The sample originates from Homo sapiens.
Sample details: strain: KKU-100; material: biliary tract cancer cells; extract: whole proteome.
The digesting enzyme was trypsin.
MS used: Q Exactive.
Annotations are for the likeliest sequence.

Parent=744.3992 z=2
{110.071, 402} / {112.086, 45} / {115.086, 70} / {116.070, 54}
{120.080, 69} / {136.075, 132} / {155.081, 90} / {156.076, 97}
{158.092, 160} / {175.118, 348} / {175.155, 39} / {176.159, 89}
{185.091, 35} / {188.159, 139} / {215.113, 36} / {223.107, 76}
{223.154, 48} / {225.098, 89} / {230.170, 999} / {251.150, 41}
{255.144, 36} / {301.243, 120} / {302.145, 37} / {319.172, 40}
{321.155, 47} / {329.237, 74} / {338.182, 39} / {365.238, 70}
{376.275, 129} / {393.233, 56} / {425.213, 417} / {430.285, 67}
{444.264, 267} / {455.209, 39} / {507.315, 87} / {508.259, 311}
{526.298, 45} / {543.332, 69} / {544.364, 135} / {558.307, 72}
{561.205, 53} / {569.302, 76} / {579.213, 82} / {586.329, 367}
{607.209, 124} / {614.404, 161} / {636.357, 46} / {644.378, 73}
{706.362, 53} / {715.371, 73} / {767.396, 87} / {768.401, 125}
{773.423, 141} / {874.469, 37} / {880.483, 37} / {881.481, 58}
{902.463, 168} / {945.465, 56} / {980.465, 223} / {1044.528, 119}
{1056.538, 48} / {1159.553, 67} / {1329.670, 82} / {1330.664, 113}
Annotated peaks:
immonium R-NH3: 112.086
y1-NH3: 158.092
y1: 175.118
y2-NH3: 215.113
whole tag: 230.170
a1: 301.243
y3-NH3: 302.145
y3: 319.172
b1: 329.237
b2: 444.264
b3: 543.332
y6-NH3: 569.302
y6: 586.329
b4: 644.378
y7: 715.371
b5: 773.423
a6: 874.469
b6: 902.463
y9: 945.465
y10: 1044.528
b8: 1056.538
y11: 1159.553
Proposed sequence: [TMT6plex]-VDVTEQ[Deamidated]PGLSGR
Match probability: 99%
Also possible: none in contention
Modifications: a TMT 6/10/11-plex tag on the N-terminus and deamidation on Q6
Intensity explained: 45%
Backbone bonds with an ion: 9 of 11
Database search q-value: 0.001
Source protein: Thioredoxin-related transmembrane protein 1 (TMX1, Q9H3N1)
Location: 83-94
Species: Homo sapiens